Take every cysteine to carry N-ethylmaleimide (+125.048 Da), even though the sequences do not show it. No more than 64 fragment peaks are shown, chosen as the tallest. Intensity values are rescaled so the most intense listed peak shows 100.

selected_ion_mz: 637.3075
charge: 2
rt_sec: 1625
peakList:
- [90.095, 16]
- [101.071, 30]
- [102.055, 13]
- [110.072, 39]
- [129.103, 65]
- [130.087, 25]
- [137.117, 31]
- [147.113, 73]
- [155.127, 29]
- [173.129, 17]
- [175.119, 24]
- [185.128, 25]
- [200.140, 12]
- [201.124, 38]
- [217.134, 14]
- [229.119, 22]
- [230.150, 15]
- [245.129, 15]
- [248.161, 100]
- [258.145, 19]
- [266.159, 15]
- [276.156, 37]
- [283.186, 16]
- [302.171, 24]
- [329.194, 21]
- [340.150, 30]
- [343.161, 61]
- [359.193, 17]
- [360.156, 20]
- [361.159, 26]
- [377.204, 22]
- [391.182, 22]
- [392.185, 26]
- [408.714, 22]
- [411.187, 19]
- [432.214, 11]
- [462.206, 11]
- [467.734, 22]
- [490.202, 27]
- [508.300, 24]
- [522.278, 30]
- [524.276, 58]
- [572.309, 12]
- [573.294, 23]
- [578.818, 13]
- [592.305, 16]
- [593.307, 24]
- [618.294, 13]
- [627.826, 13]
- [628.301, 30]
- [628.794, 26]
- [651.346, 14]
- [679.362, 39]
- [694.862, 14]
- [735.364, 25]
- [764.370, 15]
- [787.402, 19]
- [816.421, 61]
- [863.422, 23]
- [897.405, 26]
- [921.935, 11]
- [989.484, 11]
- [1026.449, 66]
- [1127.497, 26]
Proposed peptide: (-17.03)-QDLAQSRDETK
Estimated confidence: 99%
Modified residues: cyclisation to pyroglutamate on the N-terminus
Elemental formula: C51H84N16O22
Calculated mass: 1272.5946 Da
Precursor mass error: +4.6 ppm
Intensity explained: 43%
Backbone bonds with an ion: 7 of 10
Order not shown by the fragments: Q1-D2, S6-D8
Assignments: immonium Q (101.071), immonium E (102.055), y1-H2O (129.103), y1-NH3 (130.087), y1 (147.113), y2-H2O (230.150), y2 (248.161), b3 (340.150), y3-H2O (359.193), y3 (377.204), b4 (411.187), y7^2+ (432.214), y8^2+ (467.734), y9^2+ (524.276), parent-H2O^2+ (628.301), parent-NH3^2+ (628.794), y6 (735.364), b7-H2O (764.370), y7 (863.422), b8 (897.405), b9 (1026.449), b10 (1127.497)

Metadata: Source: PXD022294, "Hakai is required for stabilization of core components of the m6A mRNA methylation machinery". Species: Drosophila melanogaster. Experimental condition: strain: S2R+; material: cells; silac mix: Hakai knockdown (heavy) vs lacZ control knockdown (light), forward. Digestion enzyme: trypsin. These are HCD spectra acquired on Q Exactive Plus.